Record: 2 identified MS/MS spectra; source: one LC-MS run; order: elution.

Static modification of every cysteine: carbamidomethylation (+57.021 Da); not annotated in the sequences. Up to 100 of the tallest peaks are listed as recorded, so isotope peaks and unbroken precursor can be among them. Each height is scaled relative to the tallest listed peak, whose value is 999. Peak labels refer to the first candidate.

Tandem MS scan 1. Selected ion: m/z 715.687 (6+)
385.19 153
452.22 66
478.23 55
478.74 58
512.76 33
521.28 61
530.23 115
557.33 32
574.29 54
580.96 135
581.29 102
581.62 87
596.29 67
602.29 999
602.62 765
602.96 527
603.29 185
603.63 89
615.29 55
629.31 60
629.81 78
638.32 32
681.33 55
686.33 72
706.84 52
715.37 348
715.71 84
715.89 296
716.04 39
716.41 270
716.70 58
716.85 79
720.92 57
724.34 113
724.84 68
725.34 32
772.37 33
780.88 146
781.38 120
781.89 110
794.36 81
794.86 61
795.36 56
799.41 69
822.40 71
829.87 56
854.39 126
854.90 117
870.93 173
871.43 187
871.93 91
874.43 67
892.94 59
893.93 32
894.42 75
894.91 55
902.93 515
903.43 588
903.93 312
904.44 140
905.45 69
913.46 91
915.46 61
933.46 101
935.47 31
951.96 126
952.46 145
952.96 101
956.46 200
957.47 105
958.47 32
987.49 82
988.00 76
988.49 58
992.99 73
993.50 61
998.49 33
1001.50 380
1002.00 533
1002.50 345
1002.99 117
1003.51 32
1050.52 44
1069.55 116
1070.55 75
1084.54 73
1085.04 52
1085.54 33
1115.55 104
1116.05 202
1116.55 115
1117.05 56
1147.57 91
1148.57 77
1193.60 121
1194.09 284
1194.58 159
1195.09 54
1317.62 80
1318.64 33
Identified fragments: 478.23 = y(4), 615.29 = y(5), 686.33 = y(6), 799.41 = y(7), 913.46 = y(8), 1050.52 = y(9), 1147.57 = y(10), 574.29 = y(10) 2+, 638.32 = y(11) 2+, 724.34 = y(13) 2+, 780.88 = y(14) 2+, 854.39 = y(15) 2+, 902.93 = y(16) 2+, 602.29 = y(16) 3+, 1194.09 = y(22) 2+, 915.46 = y(25) 3+, 956.46 = b(10), 478.74 = b(10) 2+, 1069.55 = b(11), 681.33 = b(13) 2+, 951.96 = b(18) 2+, 1001.50 = b(19) 2+, 1115.55 = b(21) 2+, 1193.60 = b(23) 2+, 629.31 = y(11)-H2O 2+, 629.81 = y(11)-NH3 2+, 772.37 = y(14)-NH3 2+, 822.40 = y(15)-CH4SO 2+, 870.93 = y(16)-CH4SO 2+, 893.93 = y(16)-H2O 2+, 894.42 = y(16)-NH3 2+, 992.99 = b(19)-NH3 2+, 385.19 = internal-GVPM, 530.23 = internal-PM[Oxidation]LGD, 602.62 = y(16) 3+ 13C, 602.96 = y(16) 3+ 13C2, 603.29 = y(16) 3+ 13C3, 724.84 = y(13) 2+ 13C, 725.34 = y(13) 2+ 13C2, 781.38 = y(14) 2+ 13C, 781.89 = y(14) 2+ 13C2, 871.43 = y(16)-CH4SO 2+ 13C, 871.93 = y(16)-CH4SO 2+ 13C2, 903.43 = y(16) 2+ 13C, 903.93 = y(16) 2+ 13C2, 904.44 = y(16) 2+ 13C3, 957.47 = b(10) 13C, 958.47 = b(10) 13C2, 993.50 = b(19)-NH3 2+ 13C, 1002.00 = b(19) 2+ 13C, 1002.50 = b(19) 2+ 13C2, 1070.55 = b(11) 13C, 1116.05 = b(21) 2+ 13C, 1116.55 = b(21) 2+ 13C2, 1117.05 = b(21) 2+ 13C3, 1148.57 = y(10) 13C
Call: AFITHGGTNGIYEAIYHGVPMVGVPM[Oxidation]LGDQPHNIAHMEAK
Confidence in the match: very high, 99%
Next best: none

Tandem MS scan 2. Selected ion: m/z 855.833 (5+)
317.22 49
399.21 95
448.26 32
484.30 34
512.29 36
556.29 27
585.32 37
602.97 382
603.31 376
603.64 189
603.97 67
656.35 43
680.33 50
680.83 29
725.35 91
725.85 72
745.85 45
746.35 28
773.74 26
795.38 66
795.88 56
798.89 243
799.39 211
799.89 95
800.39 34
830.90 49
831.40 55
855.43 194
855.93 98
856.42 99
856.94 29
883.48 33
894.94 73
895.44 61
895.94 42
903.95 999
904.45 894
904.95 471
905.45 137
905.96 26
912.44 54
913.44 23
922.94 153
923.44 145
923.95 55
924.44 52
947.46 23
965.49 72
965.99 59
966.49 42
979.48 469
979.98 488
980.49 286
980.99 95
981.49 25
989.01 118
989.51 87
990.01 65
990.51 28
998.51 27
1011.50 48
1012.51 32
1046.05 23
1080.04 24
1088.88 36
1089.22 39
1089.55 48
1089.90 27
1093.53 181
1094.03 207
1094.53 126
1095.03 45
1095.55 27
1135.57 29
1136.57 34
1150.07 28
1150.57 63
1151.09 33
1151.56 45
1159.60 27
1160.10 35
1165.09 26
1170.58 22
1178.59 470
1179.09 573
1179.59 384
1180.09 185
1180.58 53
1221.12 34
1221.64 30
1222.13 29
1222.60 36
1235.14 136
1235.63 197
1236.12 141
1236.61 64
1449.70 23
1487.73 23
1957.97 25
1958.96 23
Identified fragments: 317.22 = y(3), 448.26 = y(4), 585.32 = y(5), 656.35 = y(6), 883.48 = y(8), 998.51 = y(9), 1135.57 = y(10), 1449.70 = y(13), 725.35 = y(13) 2+, 798.89 = y(14) 2+, 903.95 = y(16) 2+, 602.97 = y(16) 3+, 989.01 = y(18) 2+, 1159.60 = y(21) 2+, 1088.88 = y(29) 3+, 556.29 = b(5), 912.44 = b(10), 1011.50 = b(11), 1487.73 = b(15), 922.94 = b(18) 2+, 1957.97 = b(19), 979.48 = b(19) 2+, 1093.53 = b(21) 2+, 1150.07 = b(22) 2+, 1178.59 = b(23) 2+, 1235.14 = b(24) 2+, 894.94 = y(16)-H2O 2+, 1151.09 = y(21)-NH3 2+, 399.21 = internal-GIPM, 512.29 = internal-PMIGI, 603.31 = y(16) 3+ 13C, 603.64 = y(16) 3+ 13C2, 603.97 = y(16) 3+ 13C3, 725.85 = y(13) 2+ 13C, 799.39 = y(14) 2+ 13C, 799.89 = y(14) 2+ 13C2, 800.39 = y(14) 2+ 13C3, 904.45 = y(16) 2+ 13C, 904.95 = y(16) 2+ 13C2, 905.45 = y(16) 2+ 13C3, 913.44 = b(10) 13C, 923.44 = b(18) 2+ 13C, 923.95 = b(18) 2+ 13C2, 924.44 = b(18) 2+ 13C3, 979.98 = b(19) 2+ 13C, 980.49 = b(19) 2+ 13C2, 980.99 = b(19) 2+ 13C3, 989.51 = y(18) 2+ 13C, 990.01 = y(18) 2+ 13C2, 1012.51 = b(11) 13C, 1094.03 = b(21) 2+ 13C, 1094.53 = b(21) 2+ 13C2, 1095.03 = b(21) 2+ 13C3, 1136.57 = y(10) 13C, 1150.57 = b(22) 2+ 13C, 1160.10 = y(21) 2+ 13C, 1179.09 = b(23) 2+ 13C, 1179.59 = b(23) 2+ 13C2, 1180.09 = b(23) 2+ 13C3, 1235.63 = b(24) 2+ 13C, 1236.12 = b(24) 2+ 13C2, 1236.61 = b(24) 2+ 13C3, 1958.96 = b(19) 13C
Call: AFVTHGGANGVYEAIYHGIPMIGIPLFGEQHDNIAHMVAK
Confidence in the match: very high, 99%
Next best: none

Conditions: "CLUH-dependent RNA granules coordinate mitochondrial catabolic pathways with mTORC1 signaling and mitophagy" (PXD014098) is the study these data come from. Source organism: Mus musculus. Sample conditions: material: primary hepatocytes; genotype: liver-specific Cluh knockout. enzyme=trypsin. Peptides were fragmented with HCD and the spectra were recorded on Q Exactive.